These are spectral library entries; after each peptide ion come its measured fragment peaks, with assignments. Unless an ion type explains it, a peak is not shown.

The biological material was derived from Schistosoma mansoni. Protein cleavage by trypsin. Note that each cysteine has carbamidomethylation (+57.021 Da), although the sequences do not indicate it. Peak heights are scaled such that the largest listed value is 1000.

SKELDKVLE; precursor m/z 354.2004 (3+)
BEGIN PEAKS
86.097 = 1000 imm. L/I
84.045 = 625 imm. E-H2O
130.050 = 588 y(1)-H2O
84.081 = 538 imm. K-NH3
102.055 = 368 imm. E
148.060 = 363 y(1)
216.135 = 183 b(2)
345.177 = 158 b(3)
585.328 = 94 y(5)-H2O
573.289 = 73 b(5)
701.382 = 73 b(6)
782.439 = 69 b(7)-H2O
456.279 = 69 internal LDKV
185.165 = 59 internal VL-CO
343.198 = 58 internal DKV
800.450 = 53 b(7)
458.261 = 52 b(4)
327.165 = 47 b(3)-H2O
88.040 = 43 imm. D
261.144 = 43 y(2)
325.188 = 39 y(8)(3+)
213.160 = 38 internal VL
END PEAKS
Reliability: 0.99